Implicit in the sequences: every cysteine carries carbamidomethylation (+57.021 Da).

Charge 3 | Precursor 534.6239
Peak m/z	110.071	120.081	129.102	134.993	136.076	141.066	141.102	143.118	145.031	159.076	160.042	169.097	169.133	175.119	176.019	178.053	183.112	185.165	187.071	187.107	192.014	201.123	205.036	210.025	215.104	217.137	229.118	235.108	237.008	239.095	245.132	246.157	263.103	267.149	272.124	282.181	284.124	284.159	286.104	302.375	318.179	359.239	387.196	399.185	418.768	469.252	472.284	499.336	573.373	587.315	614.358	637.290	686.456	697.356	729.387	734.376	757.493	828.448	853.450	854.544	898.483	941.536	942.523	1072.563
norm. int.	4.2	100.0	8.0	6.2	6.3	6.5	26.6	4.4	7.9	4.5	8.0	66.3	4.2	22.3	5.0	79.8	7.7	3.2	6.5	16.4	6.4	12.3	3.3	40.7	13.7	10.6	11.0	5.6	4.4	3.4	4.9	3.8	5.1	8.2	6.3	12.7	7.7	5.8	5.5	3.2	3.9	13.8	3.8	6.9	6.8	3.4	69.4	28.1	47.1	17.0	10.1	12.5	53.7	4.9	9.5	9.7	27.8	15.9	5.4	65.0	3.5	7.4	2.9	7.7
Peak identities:
- 175.12: y1
- 499.34: y4
- 614.36: y5
- 729.39: y6
- 828.45: y7
- 941.54: y8
- 1072.56: y9
- 229.12: b2
- 399.19: b4-H2O
- 201.12: a2
Best match: LDSTIMLVDDPVKR - fairly high, 90%
Formula: C69H120N18O23S | Error: +0.3 ppm | Cleavages seen: 8 of 13 | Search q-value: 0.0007 | Precursor neutral mass: 1600.850 Da

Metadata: Digestion enzyme: trypsin. Spectra from Orbitrap Fusion. Fragments with a clear isotope pattern were recalculated as singly charged ions.